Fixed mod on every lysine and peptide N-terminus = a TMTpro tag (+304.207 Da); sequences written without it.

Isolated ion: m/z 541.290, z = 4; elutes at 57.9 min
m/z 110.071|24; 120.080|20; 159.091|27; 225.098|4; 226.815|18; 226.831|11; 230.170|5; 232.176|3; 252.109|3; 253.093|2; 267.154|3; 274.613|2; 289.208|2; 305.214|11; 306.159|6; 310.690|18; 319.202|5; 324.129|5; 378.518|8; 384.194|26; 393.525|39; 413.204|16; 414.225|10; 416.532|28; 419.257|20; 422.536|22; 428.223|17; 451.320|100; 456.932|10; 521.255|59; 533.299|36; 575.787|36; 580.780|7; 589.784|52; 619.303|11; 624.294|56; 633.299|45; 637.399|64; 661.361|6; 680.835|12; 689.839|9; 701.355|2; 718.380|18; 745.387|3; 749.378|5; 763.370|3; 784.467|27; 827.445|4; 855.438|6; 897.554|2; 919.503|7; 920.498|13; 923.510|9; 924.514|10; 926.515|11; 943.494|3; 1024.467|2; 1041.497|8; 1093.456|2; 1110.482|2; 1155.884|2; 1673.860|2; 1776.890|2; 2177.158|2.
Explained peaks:
110.07: H immonium
120.08: F immonium
159.09: W immonium
225.10: int HS
252.11: int GGH
253.09: int N[Deamidated]H
305.21: intact tag
310.69: y2-NH3 2+
319.20: y2 2+
324.13: int HAN[Deamidated]
393.53: b9 3+
419.26: b1
422.54: b10 3+
428.22: b6 2+
451.32: y1
521.26: b8 2+
533.30: b2
580.78: b9-H2O 2+
589.78: b9 2+
624.29: b10-H2O 2+
633.30: b10 2+
637.40: y2
661.36: b4
680.84: b11-H2O 2+
689.84: b11 2+
701.36: b5-NH3
718.38: b5
763.37: b12 2+
784.47: y3
827.45: a6
855.44: b6
897.55: y4
1024.47: b8-NH3
1041.50: b8
Top candidate: NNAGGHAN[Deamidated]HSLFWK, very high, 98%
Mods: deamidation on N8 | Observed mass: 2161.131 Da | Residues the ladder does not order: A3-G4, A7-N8

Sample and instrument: Proteins were subjected to digestion with trypsin. Instrument for these spectra: Orbitrap Fusion Lumos.